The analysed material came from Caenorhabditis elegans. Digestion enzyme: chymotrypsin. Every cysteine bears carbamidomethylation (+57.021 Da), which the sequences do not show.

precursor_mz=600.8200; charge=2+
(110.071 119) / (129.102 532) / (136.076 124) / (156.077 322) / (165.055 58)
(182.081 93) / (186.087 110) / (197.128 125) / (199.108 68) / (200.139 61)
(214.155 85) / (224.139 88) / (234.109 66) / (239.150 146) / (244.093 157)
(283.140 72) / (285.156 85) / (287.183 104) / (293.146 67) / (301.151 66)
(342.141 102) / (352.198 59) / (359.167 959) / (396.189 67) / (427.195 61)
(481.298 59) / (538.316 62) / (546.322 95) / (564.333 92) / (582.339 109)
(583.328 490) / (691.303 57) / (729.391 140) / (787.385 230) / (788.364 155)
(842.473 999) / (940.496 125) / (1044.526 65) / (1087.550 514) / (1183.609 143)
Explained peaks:
ion	m/z
y7	842.473
y9 +SD	1044.526
b3 +RSD	359.167
b8	940.496
b3-NH3	342.141
int PQTVR	582.339
Possible identities:
- RSDPQTVREL - high, 90%
Formula: C49H85N17O18; Share of listed intensity explained: 33%; Bond coverage: 3 of 9; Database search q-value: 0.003; Protein: Ras-like GTP-binding protein rhoA (rho-1, Q22038); Location: 122-131; Species: Caenorhabditis elegans; Order taken from the database: S2-D3, P4-R8, E9-L10